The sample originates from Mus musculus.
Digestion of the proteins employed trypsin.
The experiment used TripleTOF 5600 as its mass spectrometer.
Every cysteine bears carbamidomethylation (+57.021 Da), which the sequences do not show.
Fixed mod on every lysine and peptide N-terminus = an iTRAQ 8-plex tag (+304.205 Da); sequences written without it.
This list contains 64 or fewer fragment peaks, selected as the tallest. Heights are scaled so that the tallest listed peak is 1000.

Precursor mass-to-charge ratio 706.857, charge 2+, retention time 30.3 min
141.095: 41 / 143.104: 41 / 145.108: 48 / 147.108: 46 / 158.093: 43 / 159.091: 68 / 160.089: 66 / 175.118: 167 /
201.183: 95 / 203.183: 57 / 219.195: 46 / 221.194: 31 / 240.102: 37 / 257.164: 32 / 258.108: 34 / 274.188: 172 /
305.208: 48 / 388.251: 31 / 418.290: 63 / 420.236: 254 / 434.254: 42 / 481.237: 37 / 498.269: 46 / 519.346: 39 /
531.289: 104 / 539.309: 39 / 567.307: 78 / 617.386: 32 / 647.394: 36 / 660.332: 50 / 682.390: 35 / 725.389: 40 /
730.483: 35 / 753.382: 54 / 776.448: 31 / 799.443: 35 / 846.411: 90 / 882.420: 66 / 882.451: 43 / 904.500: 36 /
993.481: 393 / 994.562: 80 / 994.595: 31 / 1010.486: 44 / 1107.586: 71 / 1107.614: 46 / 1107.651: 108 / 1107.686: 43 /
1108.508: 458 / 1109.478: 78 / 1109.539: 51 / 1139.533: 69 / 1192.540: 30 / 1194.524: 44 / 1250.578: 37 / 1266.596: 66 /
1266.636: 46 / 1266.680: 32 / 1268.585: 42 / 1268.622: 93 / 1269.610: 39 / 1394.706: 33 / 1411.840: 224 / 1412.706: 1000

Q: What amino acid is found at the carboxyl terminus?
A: Arginine (R)

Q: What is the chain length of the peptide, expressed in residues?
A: It has 8 residues.

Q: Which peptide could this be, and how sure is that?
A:
1. DFWEQEVR: firm, 99%

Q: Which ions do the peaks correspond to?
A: y1-NH3 at 158.093, immonium W at 159.091, y1 at 175.118, y2-NH3 at 257.164, y2 at 274.188, b1 at 420.236, y4 at 531.289, a2 at 539.309, b2 at 567.307, y5 at 660.332, a3 at 725.389, b3 at 753.382, y6 at 846.411, b4 at 882.420, y7 at 993.481, b5 at 1010.486, b6 at 1139.533, prec at 1412.706